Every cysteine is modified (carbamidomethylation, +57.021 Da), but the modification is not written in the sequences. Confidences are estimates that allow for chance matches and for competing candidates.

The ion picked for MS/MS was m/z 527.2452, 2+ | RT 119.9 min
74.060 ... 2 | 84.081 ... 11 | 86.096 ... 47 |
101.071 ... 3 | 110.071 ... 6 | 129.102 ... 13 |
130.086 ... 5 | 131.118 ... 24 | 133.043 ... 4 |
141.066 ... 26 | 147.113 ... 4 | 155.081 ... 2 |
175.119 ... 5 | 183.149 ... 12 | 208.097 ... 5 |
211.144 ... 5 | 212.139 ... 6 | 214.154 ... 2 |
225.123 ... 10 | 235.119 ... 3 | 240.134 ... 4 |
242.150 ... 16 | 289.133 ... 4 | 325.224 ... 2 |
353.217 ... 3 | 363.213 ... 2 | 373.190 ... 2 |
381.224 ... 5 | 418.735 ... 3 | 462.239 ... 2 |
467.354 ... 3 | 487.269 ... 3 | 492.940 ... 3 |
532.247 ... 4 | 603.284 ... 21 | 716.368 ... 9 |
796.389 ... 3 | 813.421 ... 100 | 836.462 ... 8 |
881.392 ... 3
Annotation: 175.12 (y1), 881.39 (y7), 289.13 (y2-17), 155.08 (b2-18), 74.06 (immonium T), 86.10 (immonium L/I), 101.07 (immonium Q), 133.04 (immonium C(cam))
Shortlist:
#1 ATSSQLCMR (prob. 90%)
Mods: only the fixed ones; Error: +1.5 ppm; Share of listed intensity explained: 18%; Cleavages seen: 2 of 8; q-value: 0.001; Measured neutral mass: 1052.476 Da

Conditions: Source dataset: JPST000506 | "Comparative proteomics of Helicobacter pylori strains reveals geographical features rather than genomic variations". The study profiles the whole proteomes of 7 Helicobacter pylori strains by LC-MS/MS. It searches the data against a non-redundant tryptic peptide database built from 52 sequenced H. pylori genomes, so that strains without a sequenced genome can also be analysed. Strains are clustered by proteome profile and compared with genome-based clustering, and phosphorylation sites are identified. Recorded for this sample: organism: Helicobacter pylori. Cleavage enzyme: trypsin.